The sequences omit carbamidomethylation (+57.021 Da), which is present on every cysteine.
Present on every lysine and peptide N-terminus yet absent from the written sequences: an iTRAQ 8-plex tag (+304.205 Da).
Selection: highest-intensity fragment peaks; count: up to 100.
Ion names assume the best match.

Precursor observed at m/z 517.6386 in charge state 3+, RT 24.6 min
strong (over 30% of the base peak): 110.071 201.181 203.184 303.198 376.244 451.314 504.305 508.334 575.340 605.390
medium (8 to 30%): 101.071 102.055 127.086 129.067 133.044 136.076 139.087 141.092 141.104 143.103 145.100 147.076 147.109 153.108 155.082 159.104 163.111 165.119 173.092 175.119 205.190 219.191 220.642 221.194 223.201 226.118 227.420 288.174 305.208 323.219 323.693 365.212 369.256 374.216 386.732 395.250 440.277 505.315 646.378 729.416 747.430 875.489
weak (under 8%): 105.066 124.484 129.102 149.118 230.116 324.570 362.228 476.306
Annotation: 101.071 -> immonium Q | 226.118 -> internal GAP | 303.198 -> y3^2 | 305.208 -> intact tag | 376.244 -> b1 | 451.314 -> y1 | 476.306 -> a2 | 504.305 -> b2 | 508.334 -> y2 | 575.340 -> b3 | 605.390 -> y3 | 646.378 -> b4 | 729.416 -> b5-H2O | 747.430 -> b5 | 875.489 -> b7
Sequence: AQAATAGAPGK
Estimated probability: 99%
Formula: C53[13C]14H115N19[15N]2O20; Intensity explained: 35%; Protein match: Prefoldin subunit 6 (PFDN6, A0A452FHF8); Location: 118-128; Organism: Capra hircus; Precursor neutral mass: 1549.894 Da; Stretches of unproven order: A6-G7

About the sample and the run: The sample is from Capra hircus. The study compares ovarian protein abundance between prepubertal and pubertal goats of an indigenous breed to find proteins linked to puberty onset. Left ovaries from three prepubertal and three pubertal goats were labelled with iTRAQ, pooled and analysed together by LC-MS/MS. The sample: strain: Anhui white goat; material: ovary; itraq mix: prepubertal and pubertal ovaries. The peptides come from proteins digested with trypsin. The peptides were measured on Q Exactive HF.